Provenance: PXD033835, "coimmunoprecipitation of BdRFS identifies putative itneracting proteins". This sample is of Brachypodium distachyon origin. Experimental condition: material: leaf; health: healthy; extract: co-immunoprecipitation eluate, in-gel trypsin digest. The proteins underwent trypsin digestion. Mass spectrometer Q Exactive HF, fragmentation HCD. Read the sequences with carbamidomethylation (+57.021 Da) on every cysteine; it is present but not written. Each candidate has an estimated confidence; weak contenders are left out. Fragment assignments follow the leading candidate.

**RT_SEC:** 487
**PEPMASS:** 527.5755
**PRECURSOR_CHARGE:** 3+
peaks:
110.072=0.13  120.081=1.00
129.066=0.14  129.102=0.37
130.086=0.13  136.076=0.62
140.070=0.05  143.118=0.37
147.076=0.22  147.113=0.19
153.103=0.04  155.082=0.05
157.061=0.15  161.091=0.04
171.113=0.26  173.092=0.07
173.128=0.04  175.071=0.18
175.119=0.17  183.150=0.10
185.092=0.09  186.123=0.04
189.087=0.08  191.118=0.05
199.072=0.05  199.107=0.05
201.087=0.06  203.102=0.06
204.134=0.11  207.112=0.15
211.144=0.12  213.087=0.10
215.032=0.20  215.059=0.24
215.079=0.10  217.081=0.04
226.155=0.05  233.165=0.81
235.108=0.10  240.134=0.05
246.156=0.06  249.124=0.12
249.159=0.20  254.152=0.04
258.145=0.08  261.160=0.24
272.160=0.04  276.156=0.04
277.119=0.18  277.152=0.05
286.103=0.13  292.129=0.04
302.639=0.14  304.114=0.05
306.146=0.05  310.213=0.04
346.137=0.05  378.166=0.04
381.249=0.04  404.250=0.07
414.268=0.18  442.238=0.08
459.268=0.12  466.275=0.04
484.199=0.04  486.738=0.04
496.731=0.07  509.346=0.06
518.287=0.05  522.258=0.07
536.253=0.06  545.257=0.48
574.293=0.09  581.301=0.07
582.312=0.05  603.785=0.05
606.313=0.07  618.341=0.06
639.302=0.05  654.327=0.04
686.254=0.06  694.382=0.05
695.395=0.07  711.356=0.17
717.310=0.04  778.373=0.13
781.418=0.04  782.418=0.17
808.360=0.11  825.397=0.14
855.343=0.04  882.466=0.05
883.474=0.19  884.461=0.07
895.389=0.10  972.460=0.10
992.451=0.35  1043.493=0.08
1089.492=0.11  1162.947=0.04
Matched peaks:
- 175.119: y(1) +R
- 246.156: y(2) +A
- 459.268: y(4) +NV
- 574.293: y(5) +D
- 711.356: y(6) +H
- 825.397: y(7) +N
- 972.460: y(8) +F
- 486.738: y(8)^2+
- 1043.493: y(9) +A
- 522.258: y(9)^2+
- 603.785: y(10)^2+ +Y
- 639.302: y(11)^2+ +A
- 175.071: b(2) +SS
- 304.114: b(3) +E
- 442.238: y(4)-NH3
- 808.360: y(7)-NH3
- 157.061: b(2)-H2O
- 286.103: b(3)-H2O
- 147.076: a(2)
- 306.146: internal AYA
- 110.072: H immonium
- 120.081: F immonium
- 136.076: Y immonium
Plausible peptides: {"SSEAYAFNHDNVAR": "99%"}
Mods: none
Calculated mass: 1579.7015 Da
Backbone bonds with an ion: 11 of 13
Residues the ladder does not order: N11-V12